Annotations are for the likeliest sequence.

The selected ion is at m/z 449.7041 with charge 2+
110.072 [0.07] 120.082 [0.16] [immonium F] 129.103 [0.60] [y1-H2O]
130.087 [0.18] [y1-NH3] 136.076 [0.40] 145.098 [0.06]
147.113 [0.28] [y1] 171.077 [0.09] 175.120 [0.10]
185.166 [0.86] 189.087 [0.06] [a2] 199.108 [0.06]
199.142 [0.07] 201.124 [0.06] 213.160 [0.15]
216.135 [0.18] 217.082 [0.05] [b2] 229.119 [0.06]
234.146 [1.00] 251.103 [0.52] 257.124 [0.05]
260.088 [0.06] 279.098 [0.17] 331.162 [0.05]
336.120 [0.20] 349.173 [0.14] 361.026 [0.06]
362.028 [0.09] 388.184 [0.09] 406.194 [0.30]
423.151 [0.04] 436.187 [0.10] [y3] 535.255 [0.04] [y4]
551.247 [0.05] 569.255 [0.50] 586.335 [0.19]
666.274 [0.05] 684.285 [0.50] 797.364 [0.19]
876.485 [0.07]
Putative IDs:
1) TDFVC[+57.0215]EK - 90%
Molecular formula: C38H59N9O14S
Calculated monoisotopic mass: 897.3902 Da
Share of listed intensity explained: 18%
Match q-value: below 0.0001
Measured neutral mass: 897.394 Da
Residues the ladder does not order: T1-D2, C5-E6
Probable second peptide in the scan: VLDYGDSK, charge 2, m/z 448.72; its peaks: 213.16 = b2, 234.15 = y2, 349.17 = y3, 406.19 = y4, 569.26 = y5, 684.29 = y6, 797.36 = y7

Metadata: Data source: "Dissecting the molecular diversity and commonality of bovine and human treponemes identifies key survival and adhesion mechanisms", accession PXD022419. Conditions of this sample: material: cell pellet. Digestion protease: trypsin. Note that the instrument was Q Exactive.